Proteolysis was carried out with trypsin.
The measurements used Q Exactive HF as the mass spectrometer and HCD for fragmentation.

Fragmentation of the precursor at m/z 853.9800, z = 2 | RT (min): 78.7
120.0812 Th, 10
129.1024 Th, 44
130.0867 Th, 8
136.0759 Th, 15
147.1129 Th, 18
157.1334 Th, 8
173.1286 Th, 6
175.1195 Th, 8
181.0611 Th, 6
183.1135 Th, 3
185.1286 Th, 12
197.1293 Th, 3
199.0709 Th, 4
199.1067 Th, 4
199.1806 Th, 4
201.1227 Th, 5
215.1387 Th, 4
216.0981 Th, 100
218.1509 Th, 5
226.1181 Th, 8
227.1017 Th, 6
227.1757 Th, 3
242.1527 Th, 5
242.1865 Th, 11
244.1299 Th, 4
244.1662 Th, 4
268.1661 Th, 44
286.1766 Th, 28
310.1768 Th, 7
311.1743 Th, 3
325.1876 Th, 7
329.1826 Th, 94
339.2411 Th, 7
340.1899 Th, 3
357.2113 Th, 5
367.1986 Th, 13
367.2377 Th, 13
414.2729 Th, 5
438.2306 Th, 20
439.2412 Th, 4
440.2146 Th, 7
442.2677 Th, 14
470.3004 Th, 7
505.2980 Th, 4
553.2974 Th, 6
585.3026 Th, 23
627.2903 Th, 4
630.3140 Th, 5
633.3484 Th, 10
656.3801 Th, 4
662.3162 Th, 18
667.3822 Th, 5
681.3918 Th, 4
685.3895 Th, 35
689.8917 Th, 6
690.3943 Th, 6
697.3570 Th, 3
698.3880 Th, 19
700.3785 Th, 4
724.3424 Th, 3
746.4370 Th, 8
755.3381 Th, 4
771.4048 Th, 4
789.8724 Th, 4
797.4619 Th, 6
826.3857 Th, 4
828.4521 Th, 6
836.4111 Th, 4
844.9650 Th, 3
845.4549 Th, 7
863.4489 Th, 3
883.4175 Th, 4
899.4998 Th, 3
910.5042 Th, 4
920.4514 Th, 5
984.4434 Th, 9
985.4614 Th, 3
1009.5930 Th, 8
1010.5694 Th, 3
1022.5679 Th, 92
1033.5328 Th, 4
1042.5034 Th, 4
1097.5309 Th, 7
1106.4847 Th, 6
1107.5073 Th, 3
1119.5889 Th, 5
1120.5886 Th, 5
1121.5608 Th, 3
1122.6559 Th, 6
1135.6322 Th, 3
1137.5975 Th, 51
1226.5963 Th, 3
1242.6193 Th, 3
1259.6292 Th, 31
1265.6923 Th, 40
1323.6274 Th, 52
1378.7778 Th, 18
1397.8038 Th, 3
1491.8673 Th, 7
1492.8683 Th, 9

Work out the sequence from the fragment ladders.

Given a precursor m/z of 853.9800 and a charge of 2+, the neutral mass equals 1705.945 Da.

y-ion ladder, read starting at the C-terminus, from H2O plus a proton (19.018):
y1 147.1129: +128.0951 = K
y2 310.1768: +163.0639 = Y
y3 367.1986: +57.0218 = G
y5 585.3026: +218.1040 = a gap that may be A + F (this step gives no order)
y6 698.3880: +113.0854 = L/I
y7 797.4619: +99.0739 = V
y9 1022.5679: +225.1060 = a gap that may be P + Q (this step gives no order)
y10 1137.5975: +115.0296 = D
y11 1265.6923: +128.0948 = K
y12 1378.7778: +113.0855 = L/I
y13 1491.8673: +113.0895 = L/I
Whole peptide (MH+) minus the last y ion: 215.09 = a gap that may be N + T, or Q + S (this step gives no order)

b ladder from the N-terminus, baseline proton = 1.007:
b2 216.0981: +215.0908 = a gap that may be N + T, or Q + S (this step gives no order)
b3 329.1826: +113.0845 = L/I
b4 442.2677: +113.0851 = L/I
b6 685.3895: +243.1218 = a gap that may be D + K, or R + S (this step gives no order)
b8 910.5042: +225.1147 = a gap that may be P + Q (this step gives no order)
b10 1122.6559: +212.1517 = a gap that may be L/I + V (this step gives no order)

So far the sequence reads [gap 215.0908]LLKD[gap 225.1147]VL[gap 218.1040]GYK, with masses in place of the unread parts. Leu and Ile weigh the same, so both are written L.

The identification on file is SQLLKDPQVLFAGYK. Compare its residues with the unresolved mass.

Gap 215.0908 -> SQ (215.091)
Gap 225.1147 -> PQ (225.111)
Gap 218.1040 -> FA (218.106)
Calculated mass 1705.940 Da; observed 1705.945 Da.

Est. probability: 99%
Ions assigned: 120.0812 -> immonium F | 129.1024 -> y1-H2O | 130.0867 -> y1-NH3 | 136.0759 -> immonium Y | 147.1129 -> y1 | 199.0709 -> b2-NH3 | 199.1806 -> internal LL-CO | 216.0981 -> b2 | 226.1181 -> internal PQ | 227.1757 -> internal LL | 242.1527 -> internal QL | 242.1865 -> internal LK | 244.1299 -> internal KD | 310.1768 -> y2 | 311.1743 -> b3-H2O | 325.1876 -> internal PQV | 329.1826 -> b3 | 357.2113 -> internal LKD | 367.1986 -> y3 | 414.2729 -> a4 | 440.2146 -> internal DPQV | 442.2677 -> b4 | 470.3004 -> internal LLKD | 585.3026 -> y5 | 633.3484 -> y11(2+) | 656.3801 -> internal PQVLFA | 667.3822 -> b6-H2O | 685.3895 -> b6 | 689.8917 -> y12(2+) | 690.3943 -> b13-H2O(2+) | 698.3880 -> y6 | 746.4370 -> y13(2+) | 797.4619 -> y7 | 910.5042 -> b8 | 1022.5679 -> y9 | 1119.5889 -> y10-H2O | 1120.5886 -> y10-H2O+i | 1122.6559 -> b10 | 1137.5975 -> y10 | 1265.6923 -> y11 | 1378.7778 -> y12 | 1491.8673 -> y13 | 1492.8683 -> y13+i